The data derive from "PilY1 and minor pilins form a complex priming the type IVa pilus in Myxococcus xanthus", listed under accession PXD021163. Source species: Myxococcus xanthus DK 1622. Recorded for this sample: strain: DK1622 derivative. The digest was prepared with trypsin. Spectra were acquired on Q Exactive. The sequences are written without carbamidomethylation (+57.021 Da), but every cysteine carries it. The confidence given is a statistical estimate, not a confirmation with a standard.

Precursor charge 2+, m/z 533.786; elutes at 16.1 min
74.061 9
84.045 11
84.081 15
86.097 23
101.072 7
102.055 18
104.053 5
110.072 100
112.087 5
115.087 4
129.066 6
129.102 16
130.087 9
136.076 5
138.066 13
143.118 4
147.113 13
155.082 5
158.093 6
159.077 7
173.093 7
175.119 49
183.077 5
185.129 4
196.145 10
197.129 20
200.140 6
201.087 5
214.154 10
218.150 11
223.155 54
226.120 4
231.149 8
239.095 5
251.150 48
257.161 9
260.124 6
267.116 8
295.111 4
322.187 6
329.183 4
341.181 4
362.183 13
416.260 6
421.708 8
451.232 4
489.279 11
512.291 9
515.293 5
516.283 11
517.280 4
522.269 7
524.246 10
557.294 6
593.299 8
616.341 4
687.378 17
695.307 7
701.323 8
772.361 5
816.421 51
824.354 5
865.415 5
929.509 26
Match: HLEAAEAAVR
Confidence: 99%
Formula: C45H75N15O15 | Calculated monoisotopic mass: 1065.5567 Da | Explained intensity: 59% | Backbone bonds with an ion: 7 of 9 | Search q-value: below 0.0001 | Protein: 23S rRNA (Uracil-5-)-methyltransferase RumA (rumA, Q1D5V4) | Species: Myxococcus xanthus | Neutral mass: 1065.557 Da | Residues the ladder does not order: A7-V9
Ions assigned:
74.061 9 ?
84.045 11 imm E-H2O
84.081 15 ?
86.097 23 imm L/I
101.072 7 ?
102.055 18 imm E
104.053 5 ?
110.072 100 imm H
112.087 5 imm R-NH3
115.087 4 ?
129.066 6 ?
129.102 16 ?
130.087 9 ?
136.076 5 ?
138.066 13 ?
143.118 4 ?
147.113 13 ?
155.082 5 ?
158.093 6 y1-NH3
159.077 7 ?
173.093 7 internal EA-CO
175.119 49 y1
183.077 5 internal EA-H2O
185.129 4 ?
196.145 10 ?
197.129 20 ?
200.140 6 ?
201.087 5 internal EA
214.154 10 ?
218.150 11 ?
223.155 54 a2
226.120 4 ?
231.149 8 ?
239.095 5 ?
251.150 48 b2
257.161 9 y2-NH3
260.124 6 ?
267.116 8 ?
295.111 4 ?
322.187 6 ?
329.183 4 ?
341.181 4 ?
362.183 13 b3-H2O
416.260 6 y4
421.708 8 ?
451.232 4 b4
489.279 11 ?
512.291 9 ?
515.293 5 ?
516.283 11 ?
517.280 4 ?
522.269 7 b5
524.246 10 ?
557.294 6 ?
593.299 8 ?
616.341 4 y6
687.378 17 y7
695.307 7 ?
701.323 8 ?
772.361 5 ?
816.421 51 y8
824.354 5 ?
865.415 5 ?
929.509 26 y9